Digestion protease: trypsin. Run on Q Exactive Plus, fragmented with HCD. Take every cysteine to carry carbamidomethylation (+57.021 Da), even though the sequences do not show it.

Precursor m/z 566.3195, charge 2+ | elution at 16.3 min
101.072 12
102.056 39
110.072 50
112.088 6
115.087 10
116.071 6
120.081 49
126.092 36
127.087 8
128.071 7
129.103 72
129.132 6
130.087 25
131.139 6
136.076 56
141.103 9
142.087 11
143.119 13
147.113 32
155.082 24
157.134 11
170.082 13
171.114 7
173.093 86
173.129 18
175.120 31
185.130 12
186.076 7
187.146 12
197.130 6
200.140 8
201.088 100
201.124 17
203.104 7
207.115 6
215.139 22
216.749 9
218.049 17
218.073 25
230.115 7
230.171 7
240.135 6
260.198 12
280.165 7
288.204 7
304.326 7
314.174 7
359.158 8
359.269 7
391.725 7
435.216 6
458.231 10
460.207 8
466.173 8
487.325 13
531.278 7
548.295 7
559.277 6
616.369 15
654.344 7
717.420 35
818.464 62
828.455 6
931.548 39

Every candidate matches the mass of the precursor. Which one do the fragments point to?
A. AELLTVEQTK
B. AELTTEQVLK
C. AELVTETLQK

B, namely AELTTEQVLK. Matched b and y ions per candidate: 5 for A, 10 for B and 5 for C.

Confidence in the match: secure, 99%
Explained peaks:
147.113,y1
260.198,y2
359.269,y3
487.325,y4
616.369,y5
717.420,y6
818.464,y7
931.548,y8
201.088,b2
314.174,b3
129.103,y1-H2O
130.087,y1-NH3
173.093,a2
359.158,TEQ internal
458.231,TEQV internal
460.207,TTEQ internal
101.072,Imm-Q
102.056,Imm-E